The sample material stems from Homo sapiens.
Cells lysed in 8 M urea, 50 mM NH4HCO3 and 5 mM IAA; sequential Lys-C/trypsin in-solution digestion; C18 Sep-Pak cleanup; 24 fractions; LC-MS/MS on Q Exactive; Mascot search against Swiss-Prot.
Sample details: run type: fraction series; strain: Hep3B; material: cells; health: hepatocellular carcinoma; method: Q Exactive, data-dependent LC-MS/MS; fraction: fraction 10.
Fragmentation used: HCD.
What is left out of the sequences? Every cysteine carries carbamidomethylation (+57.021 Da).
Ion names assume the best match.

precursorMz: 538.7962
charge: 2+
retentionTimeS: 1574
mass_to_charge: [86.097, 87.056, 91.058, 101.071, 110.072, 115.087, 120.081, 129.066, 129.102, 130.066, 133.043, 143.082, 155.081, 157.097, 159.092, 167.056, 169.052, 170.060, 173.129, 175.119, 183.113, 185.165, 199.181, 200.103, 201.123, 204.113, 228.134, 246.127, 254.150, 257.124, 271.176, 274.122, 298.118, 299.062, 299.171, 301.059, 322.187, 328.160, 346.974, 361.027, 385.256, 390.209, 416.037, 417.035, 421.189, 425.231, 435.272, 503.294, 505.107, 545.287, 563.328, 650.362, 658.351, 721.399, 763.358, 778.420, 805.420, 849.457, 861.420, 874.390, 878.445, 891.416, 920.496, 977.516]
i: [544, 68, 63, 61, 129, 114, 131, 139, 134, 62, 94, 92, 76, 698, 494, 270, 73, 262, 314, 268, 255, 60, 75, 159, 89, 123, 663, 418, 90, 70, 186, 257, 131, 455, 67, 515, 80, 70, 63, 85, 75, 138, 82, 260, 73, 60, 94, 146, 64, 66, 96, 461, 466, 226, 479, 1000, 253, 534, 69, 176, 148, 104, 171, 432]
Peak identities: 175.12 [y1 +R], 322.19 [y2 +F], 435.27 [y3 +L], 563.33 [y4 +Q], 650.36 [y5 +S], 721.40 [y6 +A], 778.42 [y7 +G], 849.46 [y8 +A], 425.23 [y8 2+], 920.50 [y9 +A], 977.52 [y10 +G], 157.10 [b2 +VG], 228.13 [b3 +A], 299.17 [b4 +A], 129.10 [a2], 271.18 [a4], 115.09 [int. AA-CO], 129.07 [int. GA], 143.08 [int. AA], 200.10 [int. GAA], 257.12 [int. GAAG], 86.10 [Imm-L/I], 101.07 [Imm-Q], 120.08 [Imm-F]
First choice: VGAAGASQLFR
Reliability: 99%
PTMs: none; Formula: C47H77N15O14; Monoisotopic mass: 1075.5774 Da; Protein: Mitochondrial pyruvate carrier 2 (MPC2, O95563); Location: 103-113; Residues whose order the peaks leave open: none